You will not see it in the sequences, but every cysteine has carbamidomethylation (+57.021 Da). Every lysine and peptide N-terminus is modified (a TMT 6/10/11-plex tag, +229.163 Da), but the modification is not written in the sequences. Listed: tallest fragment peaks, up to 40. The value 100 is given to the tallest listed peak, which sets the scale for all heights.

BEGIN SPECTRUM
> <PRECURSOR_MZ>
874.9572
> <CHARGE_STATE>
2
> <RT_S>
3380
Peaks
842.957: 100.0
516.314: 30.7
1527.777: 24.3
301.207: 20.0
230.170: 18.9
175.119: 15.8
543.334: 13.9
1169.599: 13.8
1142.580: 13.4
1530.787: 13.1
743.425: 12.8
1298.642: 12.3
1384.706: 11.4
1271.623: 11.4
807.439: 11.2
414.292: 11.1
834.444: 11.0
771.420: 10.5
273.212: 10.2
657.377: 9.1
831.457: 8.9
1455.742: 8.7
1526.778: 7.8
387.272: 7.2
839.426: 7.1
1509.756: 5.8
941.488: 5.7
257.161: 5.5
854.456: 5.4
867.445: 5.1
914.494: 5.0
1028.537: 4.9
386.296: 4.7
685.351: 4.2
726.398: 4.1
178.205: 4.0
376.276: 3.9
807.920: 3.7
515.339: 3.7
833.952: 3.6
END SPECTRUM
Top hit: ALENNM(ox)SLDEIVR (prob. 0.99)
PTMs: oxidation on M6; Theoretical neutral mass: 1747.8977 Da; Mass error: +1.2 ppm; Matched intensity: 76%; Protein match: Carbamoyl-phosphate synthase [ammonia], mitochondrial (Cps1, Q8C196); Species: Mus musculus
Annotation: 175.119 [y1], 387.272 [y3], 516.314 [y4], 831.457 [y7], 301.207 [b1], 414.292 [b2], 543.334 [b3], 657.377 [b4], 771.420 [b5], 257.161 [y2-NH3], 914.494 [y8-CH4SO], 1028.537 [y9-CH4SO], 1142.580 [y10-CH4SO], 1271.623 [y11-CH4SO], 1384.706 [y12-CH4SO], 854.456 [b6-CH4SO], 941.488 [b7-CH4SO], 1169.599 [b9-CH4SO], 1298.642 [b10-CH4SO], 273.212 [a1], 386.296 [a2], 515.339 [a3], 743.425 [a5], 842.957 [precursor-CH4SO++], 230.170 [cleaved tag]

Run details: The sample material stems from Mus musculus. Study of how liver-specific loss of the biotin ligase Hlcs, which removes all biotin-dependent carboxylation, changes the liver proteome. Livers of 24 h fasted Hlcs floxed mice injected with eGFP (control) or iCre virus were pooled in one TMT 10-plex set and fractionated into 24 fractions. Experimental condition: run type: fraction series; material: liver; genotype: Hlcs floxed; time: 24 h fasted; tmt mix: eGFP-injected control and iCre-injected Hlcs liver knockout; fraction: 17. The peptides come from proteins digested with trypsin. The measurements used Orbitrap Fusion Lumos as the mass spectrometer and HCD for fragmentation.